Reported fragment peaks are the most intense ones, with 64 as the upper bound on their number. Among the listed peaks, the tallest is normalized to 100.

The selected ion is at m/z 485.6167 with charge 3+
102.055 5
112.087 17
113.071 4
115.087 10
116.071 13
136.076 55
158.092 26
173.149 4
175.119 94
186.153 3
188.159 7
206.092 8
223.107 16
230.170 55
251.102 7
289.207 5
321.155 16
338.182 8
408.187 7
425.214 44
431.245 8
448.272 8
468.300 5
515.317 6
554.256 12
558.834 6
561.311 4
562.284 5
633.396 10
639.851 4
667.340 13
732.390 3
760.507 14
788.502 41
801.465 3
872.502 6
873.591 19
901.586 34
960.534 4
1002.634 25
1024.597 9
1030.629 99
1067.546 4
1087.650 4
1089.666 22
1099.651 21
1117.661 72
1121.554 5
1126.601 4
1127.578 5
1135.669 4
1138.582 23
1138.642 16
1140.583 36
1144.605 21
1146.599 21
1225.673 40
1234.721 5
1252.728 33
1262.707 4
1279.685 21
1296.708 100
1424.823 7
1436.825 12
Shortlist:
* (+229.16)-SNK(+229.16)LESYR (99%)
Chemical formula: C58[13C]8H109N15[15N]2O19 | Calculated monoisotopic mass: 1453.8295 Da | Intensity explained: 63% | Backbone bonds with an ion: 7 of 7 | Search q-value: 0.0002 | Order not fixed by the main ion series: none
Ion assignments:
m/z 175.12: y(1)
m/z 338.18: y(2)
m/z 425.21: y(3)
m/z 554.26: y(4)
m/z 667.34: y(5)
m/z 1024.60: y(6)
m/z 1138.64: y(7)
m/z 431.25: b(2)
m/z 788.50: b(3)
m/z 901.59: b(4)
m/z 1030.63: b(5)
m/z 1117.66: b(6)
m/z 158.09: y(1)-NH3
m/z 321.16: y(2)-NH3
m/z 408.19: y(3)-NH3
m/z 561.31: y(7)-NH3 2+
m/z 1099.65: b(6)-H2O
m/z 1262.71: b(7)-H2O
m/z 289.21: a(1)
m/z 760.51: a(3)
m/z 873.59: a(4)
m/z 1002.63: a(5)
m/z 1089.67: a(6)
m/z 223.11: internal-SY-CO
m/z 251.10: internal-SY
m/z 102.06: immonium E
m/z 112.09: immonium R-NH3
m/z 136.08: immonium Y
m/z 230.17: cleaved tag

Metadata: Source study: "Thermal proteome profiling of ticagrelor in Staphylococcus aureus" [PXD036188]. The specimen is from Staphylococcus aureus. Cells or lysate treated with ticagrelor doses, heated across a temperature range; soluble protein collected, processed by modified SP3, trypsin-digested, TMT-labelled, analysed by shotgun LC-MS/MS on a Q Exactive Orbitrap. The sample: tmt mix: ticagrelor doses and temperatures (2D thermal proteome profiling). The protease here was trypsin. Spectra were acquired on Q Exactive.